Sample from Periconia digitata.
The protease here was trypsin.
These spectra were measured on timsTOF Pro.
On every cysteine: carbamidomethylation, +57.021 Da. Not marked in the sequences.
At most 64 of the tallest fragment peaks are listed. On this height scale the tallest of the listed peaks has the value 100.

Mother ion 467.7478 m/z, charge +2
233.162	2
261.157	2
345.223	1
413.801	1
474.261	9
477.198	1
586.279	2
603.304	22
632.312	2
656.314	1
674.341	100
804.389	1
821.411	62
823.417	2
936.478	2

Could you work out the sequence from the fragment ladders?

Taking the precursor at m/z 467.7478 with its charge of 2+, we get a neutral mass of 933.481 Da.

y series from the C-terminal end, starting value H2O + H+ (19.018):
y? 345.223: +326.205 = a gap, not read here
y? 474.261: +129.038 = E
y? 603.304: +129.043 = E
y? 674.341: +71.037 = A
y? 821.411: +147.070 = F
What is left from the last y ion to MH+: 113.08 = L/I

Result: LFAEE<gap 326.205>, incomplete where a mass is shown. Mass does not tell L from I, so L stands for either.

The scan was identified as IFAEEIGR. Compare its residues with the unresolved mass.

326.205 = IGR (calculated 326.207)
Whole peptide: calculated 933.492 Da, measured 933.481.

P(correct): 0.99
Matched peaks: y6 674.341 | y7 821.411 | y5 603.304 | y4 474.261 | b2 261.157 | a2 233.162 | y5-NH3 586.279 | y7-NH3 804.389 | y3 345.223